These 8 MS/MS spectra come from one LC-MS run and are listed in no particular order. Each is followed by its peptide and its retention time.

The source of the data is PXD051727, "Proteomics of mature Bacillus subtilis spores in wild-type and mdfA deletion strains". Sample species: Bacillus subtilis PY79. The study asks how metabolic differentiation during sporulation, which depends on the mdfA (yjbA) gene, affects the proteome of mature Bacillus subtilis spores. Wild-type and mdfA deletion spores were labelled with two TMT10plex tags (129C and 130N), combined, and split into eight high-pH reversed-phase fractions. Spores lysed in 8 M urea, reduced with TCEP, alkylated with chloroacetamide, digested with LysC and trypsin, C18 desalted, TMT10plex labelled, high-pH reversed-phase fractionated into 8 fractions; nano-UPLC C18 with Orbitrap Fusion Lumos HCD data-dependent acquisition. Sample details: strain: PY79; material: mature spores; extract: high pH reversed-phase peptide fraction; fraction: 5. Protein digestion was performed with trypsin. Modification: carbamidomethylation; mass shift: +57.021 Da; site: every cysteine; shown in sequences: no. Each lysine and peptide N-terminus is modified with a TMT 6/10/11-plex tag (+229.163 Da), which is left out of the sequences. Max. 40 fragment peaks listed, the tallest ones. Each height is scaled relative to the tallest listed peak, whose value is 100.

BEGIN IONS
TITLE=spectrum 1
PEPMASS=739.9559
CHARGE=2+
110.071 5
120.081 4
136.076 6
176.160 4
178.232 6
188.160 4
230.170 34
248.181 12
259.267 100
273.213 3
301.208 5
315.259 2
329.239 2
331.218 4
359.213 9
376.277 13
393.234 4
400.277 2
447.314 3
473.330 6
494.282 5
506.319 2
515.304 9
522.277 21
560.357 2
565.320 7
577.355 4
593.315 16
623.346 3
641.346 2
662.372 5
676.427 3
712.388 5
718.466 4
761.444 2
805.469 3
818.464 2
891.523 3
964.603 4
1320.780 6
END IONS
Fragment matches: 376.277: y1+; 447.314: y2+; 718.466: y5+; 964.603: y7+; 301.208: b1+; 400.277: b2+; 515.304: b3+; 662.372: b4+; 761.444: b5+; 818.464: b6+; 273.213: a1+; 120.081: imm(F); 230.170: tag ion
Candidate: AVDFVGTIAK
Conf.: 99%
Retention time: 68.2 min

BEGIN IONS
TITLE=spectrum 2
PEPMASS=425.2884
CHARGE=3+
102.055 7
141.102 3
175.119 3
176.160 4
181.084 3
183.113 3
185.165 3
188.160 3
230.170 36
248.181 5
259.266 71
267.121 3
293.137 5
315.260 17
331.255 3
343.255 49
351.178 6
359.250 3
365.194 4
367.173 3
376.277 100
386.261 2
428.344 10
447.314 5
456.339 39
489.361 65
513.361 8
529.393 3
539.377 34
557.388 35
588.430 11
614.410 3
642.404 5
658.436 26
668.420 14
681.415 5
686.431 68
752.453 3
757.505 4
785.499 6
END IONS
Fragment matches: 376.277: y1+; 489.361: y2+; 588.430: y3+; 343.255: b1+; 456.339: b2+; 557.388: b3+; 686.431: b4+; 785.499: b5+; 359.250: y1-NH3+; 539.377: b3-H2O+; 668.420: b4-H2O+; 315.260: a1+; 428.344: a2+; 529.393: a3+; 658.436: a4+; 757.505: a5+; 102.055: imm(E); 230.170: tag ion
Candidate: LITEVIK
Conf.: 99%
Retention time: 70.0 min

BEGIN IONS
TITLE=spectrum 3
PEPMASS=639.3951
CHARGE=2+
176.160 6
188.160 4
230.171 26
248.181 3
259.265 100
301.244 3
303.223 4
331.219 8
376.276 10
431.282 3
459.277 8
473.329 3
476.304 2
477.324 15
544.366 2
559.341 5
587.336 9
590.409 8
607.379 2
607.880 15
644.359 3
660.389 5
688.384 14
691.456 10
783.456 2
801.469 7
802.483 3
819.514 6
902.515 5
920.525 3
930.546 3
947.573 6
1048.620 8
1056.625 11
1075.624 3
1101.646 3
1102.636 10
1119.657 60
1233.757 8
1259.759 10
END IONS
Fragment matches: 376.276: y1+; 477.324: y2+; 590.409: y3+; 691.456: y4+; 819.514: y5+; 947.573: y6+; 331.219: b1+; 459.277: b2+; 587.336: b3+; 688.384: b4+; 801.469: b5+; 902.515: b6+; 802.483: y5-NH3+; 930.546: y6-NH3+; 783.456: b5-H2O+; 303.223: a1+; 431.282: a2+; 559.341: a3+; 660.389: a4+; 230.171: tag ion
Candidate: TQQTITK
Conf.: 99%
Retention time: 27.5 min

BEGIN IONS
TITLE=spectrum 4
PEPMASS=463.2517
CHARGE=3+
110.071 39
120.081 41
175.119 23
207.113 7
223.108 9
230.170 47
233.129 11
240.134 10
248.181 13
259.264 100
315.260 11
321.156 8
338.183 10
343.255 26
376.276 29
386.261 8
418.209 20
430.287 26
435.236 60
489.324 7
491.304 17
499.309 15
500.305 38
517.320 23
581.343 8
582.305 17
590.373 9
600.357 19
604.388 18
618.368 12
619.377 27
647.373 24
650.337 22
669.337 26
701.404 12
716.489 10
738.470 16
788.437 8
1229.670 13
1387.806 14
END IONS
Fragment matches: 175.119: y1+; 338.183: y2+; 435.236: y3+; 582.305: y4+; 669.337: y5+; 343.255: b1+; 430.287: b2+; 517.320: b3+; 618.368: b4+; 321.156: y2-NH3+; 418.209: y3-NH3+; 499.309: b3-H2O+; 600.357: b4-H2O+; 701.404: b5-H2O+; 788.437: b6-H2O+; 315.260: a1+; 489.324: a3+; 590.373: a4+; 120.081: imm(F); 230.170: tag ion
Candidate: ISSTTSFPYR
Conf.: 99%
Retention time: 48.8 min

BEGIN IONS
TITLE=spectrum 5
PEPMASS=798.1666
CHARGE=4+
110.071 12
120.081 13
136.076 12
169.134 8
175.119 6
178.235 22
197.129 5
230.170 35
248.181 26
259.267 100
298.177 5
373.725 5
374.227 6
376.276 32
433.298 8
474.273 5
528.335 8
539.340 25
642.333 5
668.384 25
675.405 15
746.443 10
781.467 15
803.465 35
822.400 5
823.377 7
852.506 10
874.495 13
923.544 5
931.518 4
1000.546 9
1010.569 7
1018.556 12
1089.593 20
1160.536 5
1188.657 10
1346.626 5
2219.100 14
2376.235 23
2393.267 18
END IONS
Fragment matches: 376.276: y1+; 539.340: y2+; 668.384: y3+; 781.467: y4+; 852.506: y5+; 923.544: y6+; 1010.569: y7+; 528.335: b3+; 675.405: b4+; 746.443: b5+; 803.465: b6+; 874.495: b7+; 931.518: b8+; 1018.556: b9+; 1089.593: b10+; 1188.657: b11+; 1000.546: b9-H2O+; 169.134: int(VP-CO); 197.129: int(VP); 298.177: int(PVT); 120.081: imm(F); 136.076: imm(Y); 230.170: tag ion
Candidate: IGQFAGAGSAVPVTGFANSM[+15.9949]ASAALEYK
Conf.: 90%
Retention time: 86.0 min

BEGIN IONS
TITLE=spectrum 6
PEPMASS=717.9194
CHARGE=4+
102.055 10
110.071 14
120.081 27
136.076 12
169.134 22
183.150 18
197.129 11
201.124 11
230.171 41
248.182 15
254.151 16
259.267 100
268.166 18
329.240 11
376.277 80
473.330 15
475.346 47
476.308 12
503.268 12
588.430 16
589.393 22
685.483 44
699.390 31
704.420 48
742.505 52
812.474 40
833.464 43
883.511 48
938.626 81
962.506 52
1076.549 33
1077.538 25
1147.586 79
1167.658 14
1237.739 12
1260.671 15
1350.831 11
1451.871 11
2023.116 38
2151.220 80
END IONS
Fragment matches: 376.277: y1+; 475.346: y2+; 588.430: y3+; 685.483: y4+; 742.505: y5+; 938.626: y7+; 329.240: b1+; 476.308: b2+; 589.393: b3+; 704.420: b4+; 833.464: b5+; 962.506: b6+; 1076.549: b7+; 1147.586: b8+; 1260.671: b9+; 169.134: int(PV-CO); 197.129: int(PV); 201.124: int(TV); 254.151: int(PVG); 268.166: int(GIP); 102.055: imm(E); 120.081: imm(F); 230.171: tag ion
Candidate: VFLDEENAIATVQTGIPVGPLVK
Conf.: 99%
Retention time: 106.6 min

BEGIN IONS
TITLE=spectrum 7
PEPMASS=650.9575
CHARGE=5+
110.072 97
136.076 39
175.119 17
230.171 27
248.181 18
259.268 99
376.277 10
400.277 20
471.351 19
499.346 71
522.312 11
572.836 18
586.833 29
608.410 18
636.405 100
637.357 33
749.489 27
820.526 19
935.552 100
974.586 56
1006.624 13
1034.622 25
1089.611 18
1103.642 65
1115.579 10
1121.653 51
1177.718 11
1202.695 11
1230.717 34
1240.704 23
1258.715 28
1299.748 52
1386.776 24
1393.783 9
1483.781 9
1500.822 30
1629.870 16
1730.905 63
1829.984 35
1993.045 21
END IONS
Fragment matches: 175.119: y1+; 974.586: y6+; 1089.611: y7+; 1202.695: y8+; 1299.748: y9+; 1386.776: y10+; 1500.822: y11+; 1629.870: y12+; 1730.905: y13+; 1829.984: y14+; 1993.045: y15+; 400.277: b2+; 499.346: b3+; 636.405: b4+; 749.489: b5+; 820.526: b6+; 935.552: b7+; 1034.622: b8+; 1121.653: b9+; 1258.715: b10+; 1103.642: b9-H2O+; 1240.704: b10-H2O+; 471.351: a3+; 608.410: a4+; 1006.624: a8+; 1230.717: a10+; 110.072: imm(H); 136.076: imm(Y); 230.171: tag ion
Candidate: LGVHIADVSHYVTENSPIDKEALER
Conf.: 99%
Retention time: 74.8 min

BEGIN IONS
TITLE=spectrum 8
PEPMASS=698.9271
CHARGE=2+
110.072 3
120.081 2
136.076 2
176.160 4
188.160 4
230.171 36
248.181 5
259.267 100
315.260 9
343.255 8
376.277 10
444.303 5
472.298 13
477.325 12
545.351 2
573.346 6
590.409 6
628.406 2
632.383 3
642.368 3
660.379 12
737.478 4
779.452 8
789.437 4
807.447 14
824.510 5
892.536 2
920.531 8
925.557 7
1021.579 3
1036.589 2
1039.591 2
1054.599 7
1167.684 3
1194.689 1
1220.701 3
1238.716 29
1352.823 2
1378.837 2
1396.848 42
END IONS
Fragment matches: 376.277: y1+; 477.325: y2+; 590.409: y3+; 737.478: y4+; 824.510: y5+; 925.557: y6+; 1054.599: y7+; 343.255: b1+; 472.298: b2+; 573.346: b3+; 660.379: b4+; 807.447: b5+; 920.531: b6+; 1021.579: b7+; 1036.589: y7-H2O+; 642.368: b4-H2O+; 789.437: b5-H2O+; 315.260: a1+; 444.303: a2+; 545.351: a3+; 632.383: a4+; 779.452: a5+; 892.536: a6+; 1396.848: precursor+; 120.081: imm(F); 230.171: tag ion
Candidate: LETSFITK
Conf.: 99%
Retention time: 63.5 min